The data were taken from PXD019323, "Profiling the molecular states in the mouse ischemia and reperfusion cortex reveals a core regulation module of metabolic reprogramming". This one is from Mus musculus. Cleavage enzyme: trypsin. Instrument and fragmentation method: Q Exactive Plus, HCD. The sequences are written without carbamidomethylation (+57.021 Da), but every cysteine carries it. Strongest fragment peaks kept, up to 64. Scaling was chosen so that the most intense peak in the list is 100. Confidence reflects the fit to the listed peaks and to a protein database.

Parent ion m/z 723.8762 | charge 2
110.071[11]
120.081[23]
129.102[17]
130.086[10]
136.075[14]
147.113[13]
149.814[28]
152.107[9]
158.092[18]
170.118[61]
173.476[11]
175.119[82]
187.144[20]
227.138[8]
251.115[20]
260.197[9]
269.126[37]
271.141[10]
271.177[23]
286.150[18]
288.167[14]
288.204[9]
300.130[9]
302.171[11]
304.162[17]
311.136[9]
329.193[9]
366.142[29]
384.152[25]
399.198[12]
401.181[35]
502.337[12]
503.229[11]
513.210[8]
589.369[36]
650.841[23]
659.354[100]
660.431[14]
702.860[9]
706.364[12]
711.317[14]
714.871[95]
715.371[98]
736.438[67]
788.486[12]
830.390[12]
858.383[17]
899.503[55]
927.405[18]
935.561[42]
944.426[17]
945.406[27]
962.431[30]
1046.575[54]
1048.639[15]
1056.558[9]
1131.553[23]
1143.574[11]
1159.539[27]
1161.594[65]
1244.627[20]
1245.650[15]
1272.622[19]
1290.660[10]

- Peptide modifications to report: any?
  Yes. Present: hydroxyisobutyrylation on K8.

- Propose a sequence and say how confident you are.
  ERDFYFSK[+86.0368]LR (0.90)

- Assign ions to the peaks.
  {"F immonium": 120.081, "Y immonium": 136.075, "y1-NH3": 158.092, "y1": 175.119, "b2-NH3": 269.126, "y2-NH3": 271.177, "b2": 286.150, "y2": 288.204, "internal-SK[+86.0368]": 302.171, "b3-NH3": 384.152, "b3": 401.181, "y3": 502.337, "y4": 589.369, "y9-NH3^2": 650.841, "y9^2": 659.354, "b5": 711.317, "parent-H2O^2": 714.871, "parent-NH3^2": 715.371, "y5": 736.438, "a6": 830.390, "b6": 858.383, "y6": 899.503, "b7-H2O": 927.405, "b7": 945.406, "y7": 1046.575, "a8": 1131.553, "y8-H2O": 1143.574, "b8": 1159.539, "y8": 1161.594, "b9": 1272.622}

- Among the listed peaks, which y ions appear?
  y1, y2, y3, y4, y5, y6, y7, y8 and y9.

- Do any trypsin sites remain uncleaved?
  Yes: after R2 (1 in all).

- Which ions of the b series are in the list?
  b2, b3, b5, b6, b7, b8 and b9.